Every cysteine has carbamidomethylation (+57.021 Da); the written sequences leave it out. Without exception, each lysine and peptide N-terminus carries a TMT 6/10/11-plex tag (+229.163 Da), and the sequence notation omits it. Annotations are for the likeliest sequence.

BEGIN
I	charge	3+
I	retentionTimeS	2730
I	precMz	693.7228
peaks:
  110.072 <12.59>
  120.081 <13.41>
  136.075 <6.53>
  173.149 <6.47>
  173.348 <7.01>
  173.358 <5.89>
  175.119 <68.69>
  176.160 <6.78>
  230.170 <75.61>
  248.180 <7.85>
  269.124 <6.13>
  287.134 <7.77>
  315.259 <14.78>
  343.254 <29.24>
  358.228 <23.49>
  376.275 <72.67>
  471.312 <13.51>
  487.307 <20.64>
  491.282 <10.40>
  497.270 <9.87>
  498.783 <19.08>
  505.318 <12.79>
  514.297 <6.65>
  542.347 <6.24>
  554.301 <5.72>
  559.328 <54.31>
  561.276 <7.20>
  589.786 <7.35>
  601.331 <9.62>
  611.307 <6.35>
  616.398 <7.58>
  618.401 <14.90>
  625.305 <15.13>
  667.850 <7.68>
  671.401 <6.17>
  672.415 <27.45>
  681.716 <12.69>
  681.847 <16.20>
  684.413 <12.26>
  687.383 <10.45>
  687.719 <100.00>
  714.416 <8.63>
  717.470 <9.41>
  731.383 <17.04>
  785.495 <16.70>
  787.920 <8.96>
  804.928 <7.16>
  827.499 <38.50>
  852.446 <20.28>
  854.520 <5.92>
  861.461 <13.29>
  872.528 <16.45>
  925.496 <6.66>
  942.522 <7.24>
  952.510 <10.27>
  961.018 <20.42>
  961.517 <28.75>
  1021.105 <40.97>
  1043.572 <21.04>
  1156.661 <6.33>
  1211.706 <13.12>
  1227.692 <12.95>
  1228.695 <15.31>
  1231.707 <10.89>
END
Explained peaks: 376.275 y1; 505.318 y2; 618.401 y3; 717.470 y4; 804.928 y14++; 861.461 y15++; 358.228 b1; 471.312 b2; 542.347 b3; 487.307 y2-H2O; 554.301 y8-H2O++; 687.719 prec-H2O+++; 230.170 intact tag
Possible peptides:
1) QIAGNAGLEGAIVLEK and a calcium ion in place of two protons (+37.947 Da), position not fixed by the fragments (weak)
Neutral mass: 2078.147 Da

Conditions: The biological source of the sample is Oceanidesulfovibrio marinus. Experimental condition: run type: fraction series; strain: CS1; material: cells. Peptides were produced with trypsin as the protease. MS instrument: Q Exactive Plus | fragmentation: HCD.